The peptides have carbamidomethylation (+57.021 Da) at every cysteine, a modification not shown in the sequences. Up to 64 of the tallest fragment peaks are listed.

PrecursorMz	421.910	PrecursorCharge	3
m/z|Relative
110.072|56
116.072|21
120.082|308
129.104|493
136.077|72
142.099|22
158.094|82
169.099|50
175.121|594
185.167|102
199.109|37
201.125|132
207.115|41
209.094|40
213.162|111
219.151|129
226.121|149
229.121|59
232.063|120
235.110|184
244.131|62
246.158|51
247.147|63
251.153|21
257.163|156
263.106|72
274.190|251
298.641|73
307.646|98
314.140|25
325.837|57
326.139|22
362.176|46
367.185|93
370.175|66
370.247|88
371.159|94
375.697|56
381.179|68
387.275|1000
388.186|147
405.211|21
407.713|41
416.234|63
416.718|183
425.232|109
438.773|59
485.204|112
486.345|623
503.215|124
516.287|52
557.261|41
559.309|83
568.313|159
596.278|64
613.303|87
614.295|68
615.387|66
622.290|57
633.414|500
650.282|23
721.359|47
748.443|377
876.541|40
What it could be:
1. KGSDKDFVIVR | 99%
PTMs: none; Chemical formula: C56H94N16O17; Bond coverage: 8 of 10; Protein: S-phase kinase-associated protein 2 (SKP2, Q13309); Location: 73-83; Species: Homo sapiens; Observed mass: 1262.708 Da
Peak identities: y(1) at 175.121 | y(2) at 274.190 | y(3) at 387.275 | y(4) at 486.345 | y(5) at 633.414 | y(6) at 748.443 | y(7) at 876.541 | y(7)(2+) at 438.773 | y(10)(2+) at 568.313 | b(4) at 388.186 | b(5) at 516.287 | y(1)-NH3 at 158.094 | y(2)-NH3 at 257.163 | y(3)-NH3 at 370.247 | y(10)-H2O(2+) at 559.309 | b(2)-NH3 at 169.099 | b(4)-H2O at 370.175 | b(4)-NH3 at 371.159 | b(6)-H2O at 613.303 | b(6)-NH3(2+) at 307.646 | b(7)-NH3(2+) at 381.179 | parent-NH3(3+) at 416.234 | int(VI-CO) at 185.167 | int(VI) at 213.162 | int(FV-CO) at 219.151 | int(DF-CO) at 235.110 | int(DK) at 244.131 | int(FV) at 247.147 | int(DF) at 263.106 | int(DFV) at 362.176 | F immonium at 120.082

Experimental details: Source organism: Homo sapiens. The peptide ions were fragmented by HCD.